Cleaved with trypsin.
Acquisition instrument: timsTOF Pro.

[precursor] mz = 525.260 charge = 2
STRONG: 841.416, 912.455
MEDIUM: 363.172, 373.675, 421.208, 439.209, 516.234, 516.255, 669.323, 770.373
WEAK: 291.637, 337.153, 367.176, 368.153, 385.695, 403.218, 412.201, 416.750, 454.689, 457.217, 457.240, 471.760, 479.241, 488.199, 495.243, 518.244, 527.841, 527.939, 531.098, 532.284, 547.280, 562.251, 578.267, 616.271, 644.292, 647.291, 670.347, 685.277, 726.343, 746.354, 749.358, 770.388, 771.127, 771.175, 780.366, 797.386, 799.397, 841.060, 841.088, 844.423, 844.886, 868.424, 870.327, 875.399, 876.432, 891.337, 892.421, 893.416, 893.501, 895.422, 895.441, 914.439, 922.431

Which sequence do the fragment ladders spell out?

A neutral mass of 1048.505 Da follows from the precursor at m/z 525.260 with charge 2+.

Series: y; read from: C-terminus; start: water plus a proton (19.018):
y? 669.323: +650.305 = a stretch that the mass alone does not identify
y? 770.373: +101.050 = T
y? 841.416: +71.043 = A
y? 912.455: +71.039 = A
Last y -> MH+ (whole peptide): 137.06 = H

Start at 1.007 (a proton) and follow the b series from the N-terminus:
b? 518.244: +517.237 = a stretch that the mass alone does not identify
b? 647.291: +129.047 = E
b? 746.354: +99.063 = V
b? 875.399: +129.045 = E
Last b ion to MH+ minus water: 156.10 = R

From b 518.244, y 669.323 and the neutral mass: 137.05 = H

So the match is HAATHEVER, and its mass works out to 1048.505 Da.

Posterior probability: 0.99
Fragment annotation: 363.172: b4-H2O+ | 368.153: internal-THE | 373.675: b7++ | 385.695: y6++ | 412.201: y7-H2O++ | 421.208: y7++ | 516.255: parent-H2O++ | 518.244: b5+ | 647.291: b6+ | 669.323: y5+ | 746.354: b7+ | 770.373: y6+ | 841.416: y7+ | 875.399: b8+ | 895.422: y8-NH3+ | 912.455: y8+